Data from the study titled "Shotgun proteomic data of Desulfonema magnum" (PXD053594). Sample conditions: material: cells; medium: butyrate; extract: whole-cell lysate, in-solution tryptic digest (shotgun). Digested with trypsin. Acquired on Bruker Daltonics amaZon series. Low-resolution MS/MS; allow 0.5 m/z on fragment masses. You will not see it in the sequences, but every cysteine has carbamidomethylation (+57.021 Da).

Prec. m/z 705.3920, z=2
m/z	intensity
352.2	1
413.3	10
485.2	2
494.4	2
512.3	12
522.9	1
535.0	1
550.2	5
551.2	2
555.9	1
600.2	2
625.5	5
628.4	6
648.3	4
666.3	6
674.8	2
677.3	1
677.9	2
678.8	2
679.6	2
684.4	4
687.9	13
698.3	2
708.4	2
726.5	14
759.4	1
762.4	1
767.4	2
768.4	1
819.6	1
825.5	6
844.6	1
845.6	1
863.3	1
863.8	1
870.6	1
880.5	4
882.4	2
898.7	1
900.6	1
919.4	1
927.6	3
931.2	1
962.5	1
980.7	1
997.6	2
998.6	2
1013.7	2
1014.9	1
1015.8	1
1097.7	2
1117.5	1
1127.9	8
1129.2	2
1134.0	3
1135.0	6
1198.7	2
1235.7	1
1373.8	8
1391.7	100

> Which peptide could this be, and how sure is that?
GPGANSTVTIVHTR
Estimated probability: 99%
Could also be: none found

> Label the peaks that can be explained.
413.3 y3 | 512.3 y4 | 625.5 y5 | 628.4 y12²⁺ | 666.3 b8-H2O | 684.4 b8 | 726.5 y6 | 825.5 y7 | 880.5 b10-H2O | 1127.9 y10 | 1198.7 y11

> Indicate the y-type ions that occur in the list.
y3, y4, y5, y6, y7, y10, y11 and y12.

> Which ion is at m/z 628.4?
Assignment for m/z 628.4: y12²⁺, i.e. the last 12 residues (GANSTVTIVHTR), charge 2+.